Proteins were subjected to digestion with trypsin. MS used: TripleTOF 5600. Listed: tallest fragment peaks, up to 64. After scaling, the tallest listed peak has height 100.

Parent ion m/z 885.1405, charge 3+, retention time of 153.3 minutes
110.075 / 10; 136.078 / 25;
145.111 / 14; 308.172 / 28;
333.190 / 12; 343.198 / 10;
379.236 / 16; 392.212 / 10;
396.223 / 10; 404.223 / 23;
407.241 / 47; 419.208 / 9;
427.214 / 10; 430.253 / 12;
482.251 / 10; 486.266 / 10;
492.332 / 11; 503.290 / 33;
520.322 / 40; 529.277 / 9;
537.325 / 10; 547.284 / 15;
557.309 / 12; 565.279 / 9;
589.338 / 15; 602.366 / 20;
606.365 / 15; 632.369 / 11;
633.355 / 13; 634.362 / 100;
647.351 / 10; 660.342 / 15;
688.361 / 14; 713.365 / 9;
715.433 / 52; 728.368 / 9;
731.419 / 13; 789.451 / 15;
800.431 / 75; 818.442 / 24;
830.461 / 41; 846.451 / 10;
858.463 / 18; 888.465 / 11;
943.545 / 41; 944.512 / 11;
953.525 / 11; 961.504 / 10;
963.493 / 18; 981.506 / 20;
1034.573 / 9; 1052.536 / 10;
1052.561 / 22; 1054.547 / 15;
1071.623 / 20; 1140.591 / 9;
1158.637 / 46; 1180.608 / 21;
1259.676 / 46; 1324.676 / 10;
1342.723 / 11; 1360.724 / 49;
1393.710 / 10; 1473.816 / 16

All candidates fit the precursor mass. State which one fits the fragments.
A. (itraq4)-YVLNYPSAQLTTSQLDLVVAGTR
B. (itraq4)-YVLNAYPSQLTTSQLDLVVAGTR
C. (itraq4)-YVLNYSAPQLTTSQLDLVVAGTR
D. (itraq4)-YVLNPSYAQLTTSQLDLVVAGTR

D, (itraq4)-YVLNPSYAQLTTSQLDLVVAGTR. Tally of matched b and y ions: 19 for A, 18 for B, 18 for C and 21 for D.

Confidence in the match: 99%
Labelled peaks: 136.078 Y immonium, 308.172 b1, 333.190 y3, 343.198 internal QLT, 379.236 a2, 404.223 y4, 407.241 b2, 486.266 y5-NH3, 492.332 a3, 503.290 y5, 520.322 b3, 602.366 y6, 606.365 a4, 634.362 b4, 715.433 y7, 731.419 b5, 800.431 b6-H2O, 818.442 b6, 830.461 y8, 943.545 y9, 963.493 b7-H2O, 981.506 b7, 1052.561 b8, 1071.623 y10, 1158.637 y11, 1180.608 b9, 1259.676 y12, 1342.723 y13-H2O, 1360.724 y13, 1473.816 y14